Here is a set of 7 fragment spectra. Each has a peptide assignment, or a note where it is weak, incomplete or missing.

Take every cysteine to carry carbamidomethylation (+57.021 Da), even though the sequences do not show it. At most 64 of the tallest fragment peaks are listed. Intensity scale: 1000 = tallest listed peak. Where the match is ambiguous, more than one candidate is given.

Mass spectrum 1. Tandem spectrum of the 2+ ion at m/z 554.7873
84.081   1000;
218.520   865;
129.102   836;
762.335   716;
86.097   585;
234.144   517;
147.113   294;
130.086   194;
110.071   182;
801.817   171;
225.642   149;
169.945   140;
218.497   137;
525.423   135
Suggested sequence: unknown

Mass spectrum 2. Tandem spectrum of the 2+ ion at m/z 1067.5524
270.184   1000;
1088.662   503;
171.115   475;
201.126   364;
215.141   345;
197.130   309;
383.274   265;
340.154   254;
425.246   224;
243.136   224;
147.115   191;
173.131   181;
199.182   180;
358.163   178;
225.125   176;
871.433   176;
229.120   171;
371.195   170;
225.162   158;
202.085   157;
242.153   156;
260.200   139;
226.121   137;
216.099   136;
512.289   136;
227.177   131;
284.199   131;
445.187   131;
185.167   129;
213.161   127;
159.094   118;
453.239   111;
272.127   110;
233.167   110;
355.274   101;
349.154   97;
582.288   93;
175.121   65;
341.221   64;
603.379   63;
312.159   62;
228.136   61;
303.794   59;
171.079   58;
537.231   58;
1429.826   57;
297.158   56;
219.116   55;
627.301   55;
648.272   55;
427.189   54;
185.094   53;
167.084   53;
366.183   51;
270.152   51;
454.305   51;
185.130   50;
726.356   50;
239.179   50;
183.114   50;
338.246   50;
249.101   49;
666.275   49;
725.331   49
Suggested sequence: no peptide assigned

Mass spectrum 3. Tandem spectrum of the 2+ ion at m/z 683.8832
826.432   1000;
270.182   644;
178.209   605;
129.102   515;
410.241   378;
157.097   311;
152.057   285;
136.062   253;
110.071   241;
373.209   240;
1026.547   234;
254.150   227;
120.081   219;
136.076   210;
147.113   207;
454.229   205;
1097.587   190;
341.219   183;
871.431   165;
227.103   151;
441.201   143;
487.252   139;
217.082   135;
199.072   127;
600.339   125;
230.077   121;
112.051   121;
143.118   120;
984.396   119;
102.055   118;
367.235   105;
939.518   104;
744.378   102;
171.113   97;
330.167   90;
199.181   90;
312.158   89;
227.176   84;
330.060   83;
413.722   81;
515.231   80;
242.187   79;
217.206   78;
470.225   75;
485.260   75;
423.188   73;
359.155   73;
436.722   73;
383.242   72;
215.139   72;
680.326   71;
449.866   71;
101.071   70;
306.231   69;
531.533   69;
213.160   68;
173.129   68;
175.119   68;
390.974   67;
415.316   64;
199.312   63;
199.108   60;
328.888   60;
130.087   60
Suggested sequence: [Acetyl]-LIASIPEINPEK with an M+1 precursor [0.90]
Fragment annotation:
826.432   1000 = y7;
270.182   644 = ?;
178.209   605 = ?;
129.102   515 = y1-H2O;
410.241   378 = ?;
157.097   311 = ?;
152.057   285 = ?;
136.062   253 = ?;
110.071   241 = ?;
373.209   240 = y3;
1026.547   234 = y9;
254.150   227 = ?;
120.081   219 = ?;
136.076   210 = ?;
147.113   207 = y1;
454.229   205 = internal-PEIN;
1097.587   190 = y10;
341.219   183 = ?;
871.431   165 = ?;
227.103   151 = ?;
441.201   143 = ?;
487.252   139 = y4;
217.082   135 = ?;
199.072   127 = ?;
600.339   125 = y5;
230.077   121 = ?;
112.051   121 = ?;
143.118   120 = ?;
984.396   119 = ?;
102.055   118 = immonium E;
367.235   105 = ?;
939.518   104 = y8;
744.378   102 = ?;
171.113   97 = ?;
330.167   90 = ?;
199.181   90 = ?;
312.158   89 = ?;
227.176   84 = ?;
330.060   83 = ?;
413.722   81 = y7^2;
515.231   80 = ?;
242.187   79 = ?;
217.206   78 = ?;
470.225   75 = y4-NH3;
485.260   75 = ?;
423.188   73 = ?;
359.155   73 = ?;
436.722   73 = ?;
383.242   72 = ?;
215.139   72 = ?;
680.326   71 = internal-PEINPE;
449.866   71 = ?;
101.071   70 = ?;
306.231   69 = ?;
531.533   69 = ?;
213.160   68 = ?;
173.129   68 = ?;
175.119   68 = ?;
390.974   67 = ?;
415.316   64 = ?;
199.312   63 = ?;
199.108   60 = ?;
328.888   60 = ?;
130.087   60 = y1-NH3

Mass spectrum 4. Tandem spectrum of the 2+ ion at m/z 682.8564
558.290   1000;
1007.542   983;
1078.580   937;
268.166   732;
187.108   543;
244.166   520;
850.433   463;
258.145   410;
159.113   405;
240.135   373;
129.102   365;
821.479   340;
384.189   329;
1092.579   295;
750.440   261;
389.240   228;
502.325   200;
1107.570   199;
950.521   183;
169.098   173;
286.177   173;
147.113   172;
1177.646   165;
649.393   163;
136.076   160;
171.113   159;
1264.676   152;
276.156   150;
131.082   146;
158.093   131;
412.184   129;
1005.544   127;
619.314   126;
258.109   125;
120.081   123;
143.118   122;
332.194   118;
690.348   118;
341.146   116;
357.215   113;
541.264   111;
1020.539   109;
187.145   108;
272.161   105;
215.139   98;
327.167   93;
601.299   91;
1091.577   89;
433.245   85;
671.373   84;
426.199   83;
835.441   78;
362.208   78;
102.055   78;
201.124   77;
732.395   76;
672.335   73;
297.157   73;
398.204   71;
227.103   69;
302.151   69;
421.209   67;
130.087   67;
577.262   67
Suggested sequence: LSGNDIN[Deamidated]FLLEK with an M+1 precursor [0.35]; else LSGN[Deamidated]DIN[Deamidated]FLLEK [0.30]; else LSGN[Deamidated]DINFLLEK with an M+1 precursor [0.20]
A deamidated peptide is hard to tell from a heavier isotope of the unmodified one.
Fragment annotation (top candidate):
558.290   1000 = ?;
1007.542   983 = ?;
1078.580   937 = ?;
268.166   732 = ?;
187.108   543 = ?;
244.166   520 = ?;
850.433   463 = ?;
258.145   410 = b3;
159.113   405 = ?;
240.135   373 = b3-H2O;
129.102   365 = y1-H2O;
821.479   340 = ?;
384.189   329 = ?;
1092.579   295 = ?;
750.440   261 = ?;
389.240   228 = y3;
502.325   200 = y4;
1107.570   199 = ?;
950.521   183 = ?;
169.098   173 = ?;
286.177   173 = ?;
147.113   172 = y1;
1177.646   165 = ?;
649.393   163 = y5;
136.076   160 = ?;
171.113   159 = ?;
1264.676   152 = ?;
276.156   150 = y2;
131.082   146 = ?;
158.093   131 = ?;
412.184   129 = ?;
1005.544   127 = ?;
619.314   126 = ?;
258.109   125 = ?;
120.081   123 = immonium F;
143.118   122 = ?;
332.194   118 = ?;
690.348   118 = ?;
341.146   116 = ?;
357.215   113 = ?;
541.264   111 = ?;
1020.539   109 = ?;
187.145   108 = ?;
272.161   105 = ?;
215.139   98 = ?;
327.167   93 = ?;
601.299   91 = ?;
1091.577   89 = ?;
433.245   85 = ?;
671.373   84 = ?;
426.199   83 = ?;
835.441   78 = ?;
362.208   78 = ?;
102.055   78 = immonium E;
201.124   77 = b2;
732.395   76 = ?;
672.335   73 = ?;
297.157   73 = ?;
398.204   71 = ?;
227.103   69 = ?;
302.151   69 = ?;
421.209   67 = ?;
130.087   67 = y1-NH3;
577.262   67 = ?

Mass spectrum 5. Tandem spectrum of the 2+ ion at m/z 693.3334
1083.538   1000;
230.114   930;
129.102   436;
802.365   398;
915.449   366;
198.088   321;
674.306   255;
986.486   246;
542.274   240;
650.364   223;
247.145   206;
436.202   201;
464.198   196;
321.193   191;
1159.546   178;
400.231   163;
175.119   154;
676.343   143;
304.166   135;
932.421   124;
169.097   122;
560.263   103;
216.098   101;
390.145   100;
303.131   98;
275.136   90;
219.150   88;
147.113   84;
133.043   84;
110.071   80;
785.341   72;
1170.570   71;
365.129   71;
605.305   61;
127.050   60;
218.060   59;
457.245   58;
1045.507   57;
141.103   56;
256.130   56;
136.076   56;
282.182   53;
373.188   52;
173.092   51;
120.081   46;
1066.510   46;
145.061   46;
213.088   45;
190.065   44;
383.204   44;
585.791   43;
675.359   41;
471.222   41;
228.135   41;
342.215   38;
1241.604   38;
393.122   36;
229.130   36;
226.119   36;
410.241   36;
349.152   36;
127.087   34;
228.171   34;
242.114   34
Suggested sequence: [Acetyl]-TASPALQNCPQR with an M+1 precursor [0.90]
Fragment annotation:
1083.538   1000 = y9;
230.114   930 = ?;
129.102   436 = ?;
802.365   398 = y6;
915.449   366 = y7;
198.088   321 = ?;
674.306   255 = y5;
986.486   246 = y8;
542.274   240 = y9^2;
650.364   223 = ?;
247.145   206 = ?;
436.202   201 = ?;
464.198   196 = ?;
321.193   191 = ?;
1159.546   178 = ?;
400.231   163 = y3;
175.119   154 = y1;
676.343   143 = ?;
304.166   135 = ?;
932.421   124 = ?;
169.097   122 = ?;
560.263   103 = y4;
216.098   101 = ?;
390.145   100 = ?;
303.131   98 = ?;
275.136   90 = ?;
219.150   88 = ?;
147.113   84 = ?;
133.043   84 = immonium C(cam);
110.071   80 = ?;
785.341   72 = y6-NH3;
1170.570   71 = y10;
365.129   71 = ?;
605.305   61 = ?;
127.050   60 = ?;
218.060   59 = ?;
457.245   58 = ?;
1045.507   57 = ?;
141.103   56 = ?;
256.130   56 = internal-ASP;
136.076   56 = ?;
282.182   53 = internal-PAL;
373.188   52 = ?;
173.092   51 = ?;
120.081   46 = ?;
1066.510   46 = y9-NH3;
145.061   46 = ?;
213.088   45 = ?;
190.065   44 = ?;
383.204   44 = y3-NH3;
585.791   43 = y10^2;
675.359   41 = ?;
471.222   41 = ?;
228.135   41 = ?;
342.215   38 = ?;
1241.604   38 = y11;
393.122   36 = ?;
229.130   36 = ?;
226.119   36 = ?;
410.241   36 = internal-PALQ;
349.152   36 = ?;
127.087   34 = ?;
228.171   34 = ?;
242.114   34 = ?

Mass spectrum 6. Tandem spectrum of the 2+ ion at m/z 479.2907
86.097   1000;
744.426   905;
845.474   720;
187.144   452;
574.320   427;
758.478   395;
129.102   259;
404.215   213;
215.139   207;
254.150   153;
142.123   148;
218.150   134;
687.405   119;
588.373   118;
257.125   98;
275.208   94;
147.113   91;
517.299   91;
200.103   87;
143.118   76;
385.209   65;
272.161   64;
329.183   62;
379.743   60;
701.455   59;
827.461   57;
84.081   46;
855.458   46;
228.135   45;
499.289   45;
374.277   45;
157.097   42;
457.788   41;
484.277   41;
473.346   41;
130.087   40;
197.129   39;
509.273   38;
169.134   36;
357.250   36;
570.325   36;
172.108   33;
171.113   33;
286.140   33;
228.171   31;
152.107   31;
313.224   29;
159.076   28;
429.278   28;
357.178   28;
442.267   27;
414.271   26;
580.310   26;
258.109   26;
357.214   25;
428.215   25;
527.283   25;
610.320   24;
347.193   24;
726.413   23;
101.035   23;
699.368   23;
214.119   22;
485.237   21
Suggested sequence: [Acetyl]-GVGLDVVKK with an M+1 precursor [0.90]
Fragment annotation:
86.097   1000 = immonium L/I;
744.426   905 = ?;
845.474   720 = ?;
187.144   452 = ?;
574.320   427 = ?;
758.478   395 = y7;
129.102   259 = y1-H2O;
404.215   213 = ?;
215.139   207 = ?;
254.150   153 = ?;
142.123   148 = ?;
218.150   134 = ?;
687.405   119 = ?;
588.373   118 = y5;
257.125   98 = ?;
275.208   94 = y2;
147.113   91 = y1;
517.299   91 = ?;
200.103   87 = ?;
143.118   76 = ?;
385.209   65 = internal-VGLD;
272.161   64 = ?;
329.183   62 = ?;
379.743   60 = y7^2;
701.455   59 = y6;
827.461   57 = ?;
84.081   46 = immonium K-NH3;
855.458   46 = ?;
228.135   45 = a3;
499.289   45 = ?;
374.277   45 = y3;
157.097   42 = ?;
457.788   41 = ?;
484.277   41 = ?;
473.346   41 = y4;
130.087   40 = y1-NH3;
197.129   39 = ?;
509.273   38 = ?;
169.134   36 = ?;
357.250   36 = y3-NH3;
570.325   36 = ?;
172.108   33 = ?;
171.113   33 = a2;
286.140   33 = internal-GLD;
228.171   31 = ?;
152.107   31 = ?;
313.224   29 = ?;
159.076   28 = ?;
429.278   28 = y8^2;
357.178   28 = ?;
442.267   27 = internal-DVVK;
414.271   26 = ?;
580.310   26 = ?;
258.109   26 = ?;
357.214   25 = ?;
428.215   25 = ?;
527.283   25 = ?;
610.320   24 = ?;
347.193   24 = ?;
726.413   23 = ?;
101.035   23 = ?;
699.368   23 = ?;
214.119   22 = ?;
485.237   21 = ?

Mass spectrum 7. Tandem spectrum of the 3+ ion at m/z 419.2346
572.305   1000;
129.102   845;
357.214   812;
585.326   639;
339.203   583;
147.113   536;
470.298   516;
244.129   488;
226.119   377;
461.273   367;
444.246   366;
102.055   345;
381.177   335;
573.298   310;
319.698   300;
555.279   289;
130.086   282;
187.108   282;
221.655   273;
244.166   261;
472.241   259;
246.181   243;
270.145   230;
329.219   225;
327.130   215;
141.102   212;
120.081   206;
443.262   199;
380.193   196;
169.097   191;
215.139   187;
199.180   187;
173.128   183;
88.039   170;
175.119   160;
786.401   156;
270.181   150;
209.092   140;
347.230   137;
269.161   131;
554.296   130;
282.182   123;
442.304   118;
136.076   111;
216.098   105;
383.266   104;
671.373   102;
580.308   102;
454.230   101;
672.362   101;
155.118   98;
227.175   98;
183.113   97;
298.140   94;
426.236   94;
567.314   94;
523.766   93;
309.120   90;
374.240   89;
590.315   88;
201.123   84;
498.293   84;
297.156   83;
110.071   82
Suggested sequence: unknown

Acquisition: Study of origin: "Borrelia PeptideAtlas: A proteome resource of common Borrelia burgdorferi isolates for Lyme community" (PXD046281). The specimen is from Borreliella burgdorferi. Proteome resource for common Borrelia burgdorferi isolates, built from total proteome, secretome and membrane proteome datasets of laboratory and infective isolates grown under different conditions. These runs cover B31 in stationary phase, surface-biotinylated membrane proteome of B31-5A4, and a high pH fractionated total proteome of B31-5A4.